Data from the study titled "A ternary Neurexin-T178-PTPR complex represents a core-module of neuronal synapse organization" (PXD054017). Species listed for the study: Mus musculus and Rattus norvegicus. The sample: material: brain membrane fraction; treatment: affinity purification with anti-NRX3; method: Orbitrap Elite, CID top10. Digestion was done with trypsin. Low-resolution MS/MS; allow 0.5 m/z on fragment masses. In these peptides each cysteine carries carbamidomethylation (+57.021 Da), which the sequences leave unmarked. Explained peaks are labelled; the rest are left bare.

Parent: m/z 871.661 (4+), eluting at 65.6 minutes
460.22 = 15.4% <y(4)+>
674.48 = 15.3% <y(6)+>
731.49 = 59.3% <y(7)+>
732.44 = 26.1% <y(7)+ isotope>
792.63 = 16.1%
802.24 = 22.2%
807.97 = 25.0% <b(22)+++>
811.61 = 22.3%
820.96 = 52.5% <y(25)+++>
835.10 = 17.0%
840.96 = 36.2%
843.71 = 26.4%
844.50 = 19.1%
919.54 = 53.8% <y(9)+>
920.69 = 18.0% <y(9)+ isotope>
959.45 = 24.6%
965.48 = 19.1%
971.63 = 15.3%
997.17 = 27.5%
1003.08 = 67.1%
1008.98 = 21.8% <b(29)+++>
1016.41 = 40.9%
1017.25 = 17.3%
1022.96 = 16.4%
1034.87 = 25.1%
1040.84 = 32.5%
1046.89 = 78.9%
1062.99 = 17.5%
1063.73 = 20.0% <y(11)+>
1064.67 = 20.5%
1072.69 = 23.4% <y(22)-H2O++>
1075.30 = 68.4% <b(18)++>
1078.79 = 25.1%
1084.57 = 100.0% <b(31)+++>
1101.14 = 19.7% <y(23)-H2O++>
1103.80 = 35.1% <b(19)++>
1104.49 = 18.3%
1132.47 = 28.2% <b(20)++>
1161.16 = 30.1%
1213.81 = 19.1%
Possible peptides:
  KESES[Formyl]CDCLQGFQLTHSLGGGTGSGMGTLLISK | 5%
  KES[Formyl]ESCDCLQGFQLTHSLGGGTGSGMGTLLISK | 5%
  KESESCDCLQGFQLTHS[Formyl]LGGGTGSGMGTLLISK | 5%
  [Formyl]-KESESCDCLQGFQLTHSLGGGTGSGMGTLLISK | 5%
Same sequence; the site is what is uncertain.